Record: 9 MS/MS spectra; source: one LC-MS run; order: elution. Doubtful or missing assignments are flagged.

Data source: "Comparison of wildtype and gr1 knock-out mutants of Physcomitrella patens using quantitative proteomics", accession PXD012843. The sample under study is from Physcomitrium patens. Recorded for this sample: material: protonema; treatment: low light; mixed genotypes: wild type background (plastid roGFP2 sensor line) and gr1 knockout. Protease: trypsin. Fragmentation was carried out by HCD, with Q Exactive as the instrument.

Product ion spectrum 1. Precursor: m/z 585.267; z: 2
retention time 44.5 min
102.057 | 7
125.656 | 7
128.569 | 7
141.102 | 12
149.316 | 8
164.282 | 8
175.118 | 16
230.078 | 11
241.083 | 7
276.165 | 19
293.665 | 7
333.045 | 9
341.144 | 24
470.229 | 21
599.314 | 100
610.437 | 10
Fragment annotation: 175.118 is y1, 276.165 is y2, 599.314 is y5, 470.229 is y9(2+), 230.078 is b2, 341.144 is int PAGD
Match: DNPAGDPPETR picked at isotope +1 (prob. 80%); else anything else (prob. 20%)
Measured neutral mass: 1168.519 Da (M+1 peak)

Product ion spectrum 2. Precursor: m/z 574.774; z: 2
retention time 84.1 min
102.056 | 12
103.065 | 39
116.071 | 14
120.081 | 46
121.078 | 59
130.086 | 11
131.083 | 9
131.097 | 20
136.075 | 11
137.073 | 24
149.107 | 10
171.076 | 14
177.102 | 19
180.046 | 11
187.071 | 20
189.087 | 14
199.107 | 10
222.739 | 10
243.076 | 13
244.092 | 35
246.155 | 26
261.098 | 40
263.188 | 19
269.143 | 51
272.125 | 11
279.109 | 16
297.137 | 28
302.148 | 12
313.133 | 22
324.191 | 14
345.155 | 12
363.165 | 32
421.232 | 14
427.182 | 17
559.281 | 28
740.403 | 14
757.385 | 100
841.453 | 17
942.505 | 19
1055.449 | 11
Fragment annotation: 246.155 is y2, 559.281 is y5, 757.385 is y7, 187.071 is b2, 244.092 is b3, 302.148 is int GFP, 102.056 is immonium E, 120.081 is immonium F
Match: GEGFPTPTDAR picked at isotope +1 (prob. 99%)
Elemental formula: C49H74N14O18
Monoisotopic mass: 1146.5306 Da
Bonds covered: 5 of 10
Measured neutral mass: 1147.533 Da (M+1 peak)

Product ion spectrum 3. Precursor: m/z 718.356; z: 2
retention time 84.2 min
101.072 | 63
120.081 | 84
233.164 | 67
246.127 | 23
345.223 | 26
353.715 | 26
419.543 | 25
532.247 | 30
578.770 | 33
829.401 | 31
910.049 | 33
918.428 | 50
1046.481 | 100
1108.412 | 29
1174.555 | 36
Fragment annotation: 345.223 is y3, 918.428 is y9, 1046.481 is y11, 1174.555 is y12, 578.770 is y12-H2O(2+), 233.164 is a2, 101.072 is immonium Q, 120.081 is immonium F
Match: FLQGAGTDNADVAR picked at isotope +1 (prob. 90%)
Elemental formula: C60H95N19O22
Monoisotopic mass: 1433.6899 Da
Bonds covered: 4 of 13
Measured neutral mass: 1434.697 Da (M+1 peak)

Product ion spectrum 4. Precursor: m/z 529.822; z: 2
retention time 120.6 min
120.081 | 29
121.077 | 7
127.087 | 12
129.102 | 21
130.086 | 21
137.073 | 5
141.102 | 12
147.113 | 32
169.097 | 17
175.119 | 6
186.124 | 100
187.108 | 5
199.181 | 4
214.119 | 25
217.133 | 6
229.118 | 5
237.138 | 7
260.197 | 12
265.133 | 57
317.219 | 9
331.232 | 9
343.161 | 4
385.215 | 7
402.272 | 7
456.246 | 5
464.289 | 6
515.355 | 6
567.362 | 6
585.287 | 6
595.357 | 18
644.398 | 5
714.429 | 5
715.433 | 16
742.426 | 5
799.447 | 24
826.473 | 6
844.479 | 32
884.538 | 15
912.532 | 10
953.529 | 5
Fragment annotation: 147.113 is y1, 260.197 is y2, 317.219 is y3, 464.289 is y4, 595.357 is b5, 742.426 is b6, 799.447 is b7, 912.532 is b8, 129.102 is y1-H2O, 130.086 is y1-NH3, 567.362 is a5, 714.429 is a6, 884.538 is a8, 120.081 is immonium F
Match: RDIPIFGLK (prob. 99%)
Elemental formula: C50H83N13O12
Monoisotopic mass: 1057.6284 Da
Bonds covered: 4 of 8
Measured neutral mass: 1057.629 Da
Termini: one end was not made by the enzyme

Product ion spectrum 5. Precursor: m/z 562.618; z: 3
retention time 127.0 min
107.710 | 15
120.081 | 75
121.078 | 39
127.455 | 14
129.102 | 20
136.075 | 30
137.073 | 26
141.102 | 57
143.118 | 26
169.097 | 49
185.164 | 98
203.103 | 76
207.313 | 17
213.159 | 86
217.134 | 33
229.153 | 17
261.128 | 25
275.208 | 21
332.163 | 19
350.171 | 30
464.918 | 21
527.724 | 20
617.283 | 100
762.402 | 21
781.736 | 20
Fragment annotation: 275.208 is y2, 762.402 is y5, 617.283 is y10(2+), 213.159 is b2, 129.102 is y1-H2O, 185.164 is a2
Match: VLAPAPGDSDWWDKK picked at isotope +1 (prob. 85%); else anything else (prob. 15%)
Elemental formula: C78H113N19O23
Monoisotopic mass: 1683.8257 Da
Bonds covered: 4 of 14
Measured neutral mass: 1684.832 Da (M+1 peak)

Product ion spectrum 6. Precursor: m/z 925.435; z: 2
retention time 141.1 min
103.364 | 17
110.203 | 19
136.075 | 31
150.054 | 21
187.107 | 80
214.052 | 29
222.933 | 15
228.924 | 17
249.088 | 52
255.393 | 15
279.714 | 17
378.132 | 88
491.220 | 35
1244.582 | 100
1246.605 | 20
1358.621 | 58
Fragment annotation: 1244.582 is y10, 1358.621 is y11, 249.088 is b2, 378.132 is b3, 491.220 is b4
Match: TM[Oxidation]EINPDNQIMEELR picked at isotope +1 (prob. 80%); else anything else (prob. 20%)
Measured neutral mass: 1848.855 Da (M+1 peak)

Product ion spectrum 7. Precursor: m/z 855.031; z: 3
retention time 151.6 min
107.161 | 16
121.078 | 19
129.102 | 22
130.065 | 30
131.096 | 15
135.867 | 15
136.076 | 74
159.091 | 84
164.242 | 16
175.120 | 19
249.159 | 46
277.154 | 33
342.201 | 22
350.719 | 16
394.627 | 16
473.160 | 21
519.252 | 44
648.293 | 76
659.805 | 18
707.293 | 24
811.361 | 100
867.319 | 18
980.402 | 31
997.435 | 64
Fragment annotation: 175.120 is y1, 519.252 is y4, 648.293 is y5, 811.361 is y6, 997.435 is y7, 277.154 is b2, 707.293 is b6, 867.319 is b7, 980.402 is b8, 249.159 is a2, 342.201 is int IID, 136.076 is immonium Y, 159.091 is immonium W
Match: YLEEGDC[Carbamidomethyl]IIDGGNEWYENTER picked at isotope +1 (prob. 85%); else anything else (prob. 15%)
Elemental formula: C109H156N28O42S
Monoisotopic mass: 2561.0653 Da
Bonds covered: 9 of 20
Measured neutral mass: 2562.071 Da (M+1 peak)

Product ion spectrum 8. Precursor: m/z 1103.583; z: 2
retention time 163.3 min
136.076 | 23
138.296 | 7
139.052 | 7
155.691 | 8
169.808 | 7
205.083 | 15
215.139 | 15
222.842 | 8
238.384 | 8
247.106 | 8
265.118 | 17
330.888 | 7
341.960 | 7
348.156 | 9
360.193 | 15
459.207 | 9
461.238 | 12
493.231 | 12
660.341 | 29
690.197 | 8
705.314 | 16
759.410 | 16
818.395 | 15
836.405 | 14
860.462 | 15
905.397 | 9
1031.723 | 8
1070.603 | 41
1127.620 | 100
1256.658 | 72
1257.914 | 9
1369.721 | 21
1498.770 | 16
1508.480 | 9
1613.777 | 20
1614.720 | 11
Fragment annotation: 660.341 is y6, 759.410 is y7, 860.462 is y8, 1070.603 is y10, 1127.620 is y11, 1256.658 is y12, 1369.721 is y13, 1498.770 is y14, 215.139 is b2, 836.405 is b7, 360.193 is b3-H2O, 461.238 is b4-H2O, 818.395 is b7-H2O, 247.106 is int TY-H2O, 265.118 is int TY, 459.207 is int TLDE, 493.231 is int YTLD, 136.076 is immonium Y
Match: LTYTLDEIEGPLTVSNGNLR picked at isotope +1 (prob. 90%)
Elemental formula: C96H157N25O34
Monoisotopic mass: 2204.1325 Da
Bonds covered: 9 of 19
Measured neutral mass: 2205.151 Da (M+1 peak)

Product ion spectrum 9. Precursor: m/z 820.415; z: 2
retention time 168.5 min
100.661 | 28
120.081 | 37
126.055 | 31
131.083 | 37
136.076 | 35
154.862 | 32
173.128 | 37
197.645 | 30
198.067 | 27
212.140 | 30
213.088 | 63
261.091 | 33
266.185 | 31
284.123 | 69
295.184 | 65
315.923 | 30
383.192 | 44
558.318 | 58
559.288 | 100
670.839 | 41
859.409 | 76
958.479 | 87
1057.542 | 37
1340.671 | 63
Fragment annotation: 559.288 is y4, 859.409 is y6, 958.479 is y7, 1057.542 is y8, 1340.671 is y11, 670.839 is y11(2+), 284.123 is int PDA, 383.192 is int GLPD
Match: EGLPDAVVWNPWEK (prob. 90%)
Elemental formula: C77H110N18O22
Monoisotopic mass: 1638.8042 Da
Bonds covered: 5 of 13
Measured neutral mass: 1638.815 Da